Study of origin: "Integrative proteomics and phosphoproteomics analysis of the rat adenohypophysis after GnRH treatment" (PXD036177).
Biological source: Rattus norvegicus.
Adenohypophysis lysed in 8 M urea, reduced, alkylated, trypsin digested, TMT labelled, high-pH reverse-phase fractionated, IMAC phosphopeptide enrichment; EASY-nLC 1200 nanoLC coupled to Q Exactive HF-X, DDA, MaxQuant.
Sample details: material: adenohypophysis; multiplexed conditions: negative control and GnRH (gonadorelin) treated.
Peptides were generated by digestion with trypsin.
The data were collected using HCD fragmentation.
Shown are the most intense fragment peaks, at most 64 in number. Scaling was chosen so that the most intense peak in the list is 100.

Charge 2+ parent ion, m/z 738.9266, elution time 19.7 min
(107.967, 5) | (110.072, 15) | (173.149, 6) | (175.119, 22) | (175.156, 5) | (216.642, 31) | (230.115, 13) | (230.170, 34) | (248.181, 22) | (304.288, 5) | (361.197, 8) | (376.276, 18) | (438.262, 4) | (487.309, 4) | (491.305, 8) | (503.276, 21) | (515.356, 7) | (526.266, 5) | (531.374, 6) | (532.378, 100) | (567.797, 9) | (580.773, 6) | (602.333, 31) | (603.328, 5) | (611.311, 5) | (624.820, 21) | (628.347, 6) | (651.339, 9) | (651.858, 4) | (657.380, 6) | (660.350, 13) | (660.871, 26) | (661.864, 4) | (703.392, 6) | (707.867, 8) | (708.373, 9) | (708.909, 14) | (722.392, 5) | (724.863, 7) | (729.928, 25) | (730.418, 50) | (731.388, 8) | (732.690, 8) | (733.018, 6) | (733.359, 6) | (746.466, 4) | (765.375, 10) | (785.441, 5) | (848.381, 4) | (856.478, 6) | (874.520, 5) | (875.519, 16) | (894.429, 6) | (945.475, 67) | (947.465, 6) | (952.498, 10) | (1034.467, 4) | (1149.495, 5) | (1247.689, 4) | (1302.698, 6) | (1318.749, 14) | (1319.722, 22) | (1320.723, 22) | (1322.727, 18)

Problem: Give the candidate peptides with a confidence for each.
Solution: [TMT6plex]-GSIDEVDK[TMT6plex]R
ID confidence: 98%

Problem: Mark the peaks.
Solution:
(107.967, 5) n/a | (110.072, 15) n/a | (173.149, 6) n/a | (175.119, 22) y1 | (175.156, 5) n/a | (216.642, 31) n/a | (230.115, 13) n/a | (230.170, 34) tag ion | (248.181, 22) n/a | (304.288, 5) n/a | (361.197, 8) n/a | (376.276, 18) n/a | (438.262, 4) y5^2 | (487.309, 4) b3 | (491.305, 8) n/a | (503.276, 21) n/a | (515.356, 7) y2-17 | (526.266, 5) n/a | (531.374, 6) n/a | (532.378, 100) y2 | (567.797, 9) n/a | (580.773, 6) n/a | (602.333, 31) b4 | (603.328, 5) n/a | (611.311, 5) n/a | (624.820, 21) n/a | (628.347, 6) n/a | (651.339, 9) n/a | (651.858, 4) n/a | (657.380, 6) n/a | (660.350, 13) n/a | (660.871, 26) n/a | (661.864, 4) n/a | (703.392, 6) n/a | (707.867, 8) n/a | (708.373, 9) n/a | (708.909, 14) n/a | (722.392, 5) n/a | (724.863, 7) n/a | (729.928, 25) precursor-18^2 | (730.418, 50) precursor-17^2 | (731.388, 8) b5 | (732.690, 8) n/a | (733.018, 6) n/a | (733.359, 6) n/a | (746.466, 4) y4 | (765.375, 10) n/a | (785.441, 5) n/a | (848.381, 4) n/a | (856.478, 6) n/a | (874.520, 5) n/a | (875.519, 16) y5 | (894.429, 6) n/a | (945.475, 67) b7 | (947.465, 6) n/a | (952.498, 10) n/a | (1034.467, 4) n/a | (1149.495, 5) n/a | (1247.689, 4) n/a | (1302.698, 6) n/a | (1318.749, 14) n/a | (1319.722, 22) n/a | (1320.723, 22) n/a | (1322.727, 18) n/a

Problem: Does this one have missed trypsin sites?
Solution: Missed sites: 1, after K8.

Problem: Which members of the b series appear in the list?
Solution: b3, b4, b5 and b7.

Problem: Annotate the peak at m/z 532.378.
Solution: m/z 532.378, ion y2, the last 2 residues (KR), charge 1+.